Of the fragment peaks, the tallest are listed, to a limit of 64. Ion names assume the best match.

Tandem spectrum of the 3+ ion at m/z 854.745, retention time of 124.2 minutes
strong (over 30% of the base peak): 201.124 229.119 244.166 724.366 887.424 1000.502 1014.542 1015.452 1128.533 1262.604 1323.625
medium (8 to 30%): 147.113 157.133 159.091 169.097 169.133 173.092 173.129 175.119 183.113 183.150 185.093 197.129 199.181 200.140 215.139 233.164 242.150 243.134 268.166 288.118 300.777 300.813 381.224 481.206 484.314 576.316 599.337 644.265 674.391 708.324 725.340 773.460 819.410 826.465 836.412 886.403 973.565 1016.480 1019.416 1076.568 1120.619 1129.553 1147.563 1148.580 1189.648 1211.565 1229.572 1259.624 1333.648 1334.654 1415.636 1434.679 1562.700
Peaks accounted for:
147.113 y1
244.166 y2
381.224 y3
724.366 y6
887.424 y7
1000.502 y8
1147.563 y9
1262.604 y10
1333.648 y11
1434.679 y12
484.314 b4
599.337 b5
886.403 b8
1015.452 b9
1128.533 b10
1229.572 b11
1415.636 b13
708.324 b13(2+)
1562.700 b14
1129.553 y9-H2O
1211.565 b11-H2O
173.092 int(TA)
197.129 int(LT-H2O)
201.124 int(ID-CO)
215.139 int(LT)
229.119 int(ID)
243.134 int(IE)
288.118 int(TAD)
1334.654 y11 isotope
Assignment: KIEIDN[Deamidated]GDELTADFLYDEVHPK (0.90)
Mods: deamidation on N6
Chemical formula: C114H172N26O41
Theoretical neutral mass: 2561.2173 Da
Cleavages seen: 14 of 21
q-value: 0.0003
Source protein: Twinfilin-1 (Twf1, Q5RJR2)
Residues: 294-315
Observed mass: 2561.213 Da

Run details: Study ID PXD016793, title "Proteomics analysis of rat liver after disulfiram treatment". The sample originates from Rattus norvegicus. The sample: strain: Sprague-Dawley; material: liver; treatment: none (standard diet alone); dose: 0 mg/kg body weight; medium: standard diet; time: 12 weeks. Proteins were digested with trypsin. The fragmentation method was HCD, and the measurements were made on Q Exactive.